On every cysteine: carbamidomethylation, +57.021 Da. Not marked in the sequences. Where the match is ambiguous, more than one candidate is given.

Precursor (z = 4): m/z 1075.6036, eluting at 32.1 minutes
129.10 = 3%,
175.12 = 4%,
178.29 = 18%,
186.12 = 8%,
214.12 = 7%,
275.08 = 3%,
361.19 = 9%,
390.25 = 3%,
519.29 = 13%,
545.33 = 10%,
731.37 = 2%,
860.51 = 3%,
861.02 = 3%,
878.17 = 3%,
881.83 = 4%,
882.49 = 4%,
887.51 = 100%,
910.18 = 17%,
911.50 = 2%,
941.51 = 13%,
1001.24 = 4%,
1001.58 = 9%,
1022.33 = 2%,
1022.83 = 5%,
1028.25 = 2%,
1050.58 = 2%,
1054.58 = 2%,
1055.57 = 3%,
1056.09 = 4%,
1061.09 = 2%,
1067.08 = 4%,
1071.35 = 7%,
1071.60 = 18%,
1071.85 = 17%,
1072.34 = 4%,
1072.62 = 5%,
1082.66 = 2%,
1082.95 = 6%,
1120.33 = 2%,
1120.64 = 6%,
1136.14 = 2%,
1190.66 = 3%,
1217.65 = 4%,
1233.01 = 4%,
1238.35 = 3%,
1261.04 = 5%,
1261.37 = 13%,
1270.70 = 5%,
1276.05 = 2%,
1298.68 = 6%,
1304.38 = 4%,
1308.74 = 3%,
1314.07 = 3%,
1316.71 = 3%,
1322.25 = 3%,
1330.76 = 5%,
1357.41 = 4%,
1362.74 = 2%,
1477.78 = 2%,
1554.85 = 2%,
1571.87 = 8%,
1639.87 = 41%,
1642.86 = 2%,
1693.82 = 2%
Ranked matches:
#1 NVFIIGATNRPDIIDPAILRPGRLDQLIYIPLPDEKSR, probable, 90%
Molecular formula: C195H320N54O55; Error: -1.2 ppm; Explained intensity: 70%; Cleavages seen: 14 of 37; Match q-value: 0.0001; Organism: Mus musculus; Measured neutral mass: 4298.385 Da
Interpreted peaks:
m/z 887.51: y23+++
m/z 1639.87: b15+
m/z 1071.60: precursor-NH3++++ isotope
m/z 910.18: b25+++
m/z 1071.85: precursor-NH3++++ 2nd isotope
m/z 941.51: y8+
m/z 1261.37: b34+++ isotope
m/z 519.29: y4+
m/z 1001.58: y26+++ isotope
m/z 361.19: b3+
m/z 1571.87: y13+
m/z 186.12: a2+
m/z 214.12: b2+
m/z 1071.35: precursor-NH3++++
m/z 1298.68: b12+
m/z 1261.04: b34+++
m/z 1217.65: y10+
m/z 1001.24: y26+++
m/z 175.12: y1+
m/z 1238.35: y33+++
m/z 390.25: y3+
m/z 1322.25: y23-NH3++
m/z 731.37: y6+
m/z 1028.25: b28+++
m/z 1276.05: y34+++
m/z 1022.33: y36++++
m/z 1054.58: y9+
m/z 1554.85: y13-NH3+

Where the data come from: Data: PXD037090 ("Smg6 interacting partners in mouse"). Sample origin: Mus musculus. Sample conditions: material: chromatoid body from testis; genotype: control (Smg6 floxed, Ngn3-Cre negative); extract: DDX4 immunoprecipitation (chromatoid body isolation). The protease used was trypsin. Spectra were acquired by HCD fragmentation; the instrument was LTQ Orbitrap Elite.